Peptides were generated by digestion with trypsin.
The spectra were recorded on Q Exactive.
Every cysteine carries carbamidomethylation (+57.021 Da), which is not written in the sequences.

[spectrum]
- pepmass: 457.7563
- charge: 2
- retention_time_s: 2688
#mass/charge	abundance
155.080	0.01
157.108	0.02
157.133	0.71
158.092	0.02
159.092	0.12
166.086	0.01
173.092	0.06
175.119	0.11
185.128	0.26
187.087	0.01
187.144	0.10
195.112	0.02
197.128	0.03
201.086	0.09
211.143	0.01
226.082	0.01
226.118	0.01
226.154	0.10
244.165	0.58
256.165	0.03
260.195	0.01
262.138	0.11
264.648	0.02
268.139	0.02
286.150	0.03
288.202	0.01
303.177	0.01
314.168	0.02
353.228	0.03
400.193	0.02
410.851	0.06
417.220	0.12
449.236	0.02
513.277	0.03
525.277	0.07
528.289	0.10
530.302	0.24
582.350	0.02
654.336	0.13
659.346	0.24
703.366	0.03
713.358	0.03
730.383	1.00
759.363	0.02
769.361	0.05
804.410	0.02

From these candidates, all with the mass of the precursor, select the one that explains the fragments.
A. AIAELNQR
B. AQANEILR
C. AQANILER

A. Matches among the b and y ions: 8 for A, 2 for B and 1 for C.

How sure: high
Annotated peaks:
  157.11 y1-H2O
  157.13 a2
  158.09 y1-NH3
  173.09 int(AE-CO)
  175.12 y1
  185.13 b2
  201.09 int(AE)
  256.17 b3
  286.15 y2-NH3
  303.18 y2
  314.17 int(IAE)
  400.19 y3-NH3
  417.22 y3
  513.28 y4-NH3
  530.30 y4
  659.35 y5
  713.36 y6-NH3
  730.38 y6